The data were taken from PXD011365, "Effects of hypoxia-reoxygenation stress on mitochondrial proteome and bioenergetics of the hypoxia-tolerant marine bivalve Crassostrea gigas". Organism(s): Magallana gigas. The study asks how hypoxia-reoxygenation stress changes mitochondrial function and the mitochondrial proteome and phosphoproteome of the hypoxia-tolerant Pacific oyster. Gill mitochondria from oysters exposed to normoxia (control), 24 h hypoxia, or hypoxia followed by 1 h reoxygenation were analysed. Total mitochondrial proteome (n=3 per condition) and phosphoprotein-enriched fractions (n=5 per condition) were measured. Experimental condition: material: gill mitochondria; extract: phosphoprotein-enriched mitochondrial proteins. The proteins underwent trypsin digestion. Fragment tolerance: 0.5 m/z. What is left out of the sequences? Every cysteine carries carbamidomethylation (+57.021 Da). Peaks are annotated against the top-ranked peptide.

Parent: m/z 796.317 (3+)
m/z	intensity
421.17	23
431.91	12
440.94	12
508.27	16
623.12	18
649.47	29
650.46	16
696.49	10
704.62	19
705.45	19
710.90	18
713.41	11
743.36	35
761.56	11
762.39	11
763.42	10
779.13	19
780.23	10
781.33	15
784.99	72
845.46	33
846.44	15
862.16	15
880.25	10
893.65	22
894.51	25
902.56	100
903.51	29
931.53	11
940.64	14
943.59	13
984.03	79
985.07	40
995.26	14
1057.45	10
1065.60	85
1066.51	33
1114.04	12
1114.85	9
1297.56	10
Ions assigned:
508.27: y4
623.12: y5 +D
880.25: y7 +EK
440.94: y7++
995.26: y8 +D
1297.56: y11 +GNM
649.47: y11++
713.41: y12++ +Q
845.46: y14++ +TY
902.56: y15++ +N
984.03: y16++ +Y
1065.60: y17++ +Y
710.90: y17+++
1114.04: y18++ +P
743.36: y18+++
421.17: b3 +CPY
940.64: b15++
781.33: b6-H2O
931.53: b15-H2O++
Proposed peptide: CPYYNTYQGNMDEKDCNSK
Certainty: 0.99
Bond coverage: 11 of 18
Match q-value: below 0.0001
Protein match: Uncharacterized protein (CGI_10013590, K1QIL9)
Observed mass: 2385.929 Da
Order not fixed by the main ion series: T6-Y7, G9-M11, E13-K14, C16-K19